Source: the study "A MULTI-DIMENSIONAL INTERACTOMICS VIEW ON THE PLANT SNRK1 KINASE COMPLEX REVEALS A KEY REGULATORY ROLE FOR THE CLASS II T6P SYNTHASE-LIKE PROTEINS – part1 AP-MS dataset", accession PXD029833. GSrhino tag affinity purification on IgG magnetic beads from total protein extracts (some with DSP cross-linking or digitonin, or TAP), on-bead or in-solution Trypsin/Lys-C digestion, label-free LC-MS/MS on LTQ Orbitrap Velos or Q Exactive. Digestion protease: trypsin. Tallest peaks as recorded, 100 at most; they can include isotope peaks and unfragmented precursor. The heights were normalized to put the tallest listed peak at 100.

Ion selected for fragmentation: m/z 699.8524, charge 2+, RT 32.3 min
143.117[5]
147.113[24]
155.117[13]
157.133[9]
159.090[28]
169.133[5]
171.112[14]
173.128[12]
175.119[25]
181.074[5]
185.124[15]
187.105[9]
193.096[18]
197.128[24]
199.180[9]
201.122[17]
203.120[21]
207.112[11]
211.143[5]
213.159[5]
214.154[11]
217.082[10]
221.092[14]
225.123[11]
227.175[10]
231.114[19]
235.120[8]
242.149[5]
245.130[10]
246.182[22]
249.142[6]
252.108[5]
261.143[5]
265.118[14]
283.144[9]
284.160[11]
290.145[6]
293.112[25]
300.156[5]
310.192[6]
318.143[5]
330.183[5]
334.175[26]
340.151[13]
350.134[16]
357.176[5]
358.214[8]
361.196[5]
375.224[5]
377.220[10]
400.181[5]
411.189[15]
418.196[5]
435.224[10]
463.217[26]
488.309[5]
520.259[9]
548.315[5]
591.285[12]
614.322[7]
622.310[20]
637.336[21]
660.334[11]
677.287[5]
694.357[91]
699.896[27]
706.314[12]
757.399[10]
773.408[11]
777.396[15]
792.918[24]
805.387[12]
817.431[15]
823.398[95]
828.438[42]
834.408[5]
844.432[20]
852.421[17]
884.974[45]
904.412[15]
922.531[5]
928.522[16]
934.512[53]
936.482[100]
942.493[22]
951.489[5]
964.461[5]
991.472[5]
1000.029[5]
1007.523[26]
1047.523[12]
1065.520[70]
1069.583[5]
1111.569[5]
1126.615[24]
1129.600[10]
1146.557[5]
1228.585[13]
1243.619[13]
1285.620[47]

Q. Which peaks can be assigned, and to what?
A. 147.113 is y1; 246.182 is y2; 377.220 is y3; 637.336 is y5; 694.357 is y6; 823.398 is y7; 936.482 is y8; 1065.520 is y9; 1228.585 is y10; 1285.620 is y11; 171.112 is b2; 334.175 is b3; 463.217 is b4; 805.387 is y7-H2O; 1047.523 is y9-H2O; 143.117 is a2; 435.224 is a4; 300.156 is internal LEG; 318.143 is internal GPY; 350.134 is internal GYE

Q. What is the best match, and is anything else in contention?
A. LGYELEGPYMVK [very strong, 99%]

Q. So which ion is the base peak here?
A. At m/z 936.482 the ion is y8, which denotes the last 8 residues (LEGPYMVK), charge 1+.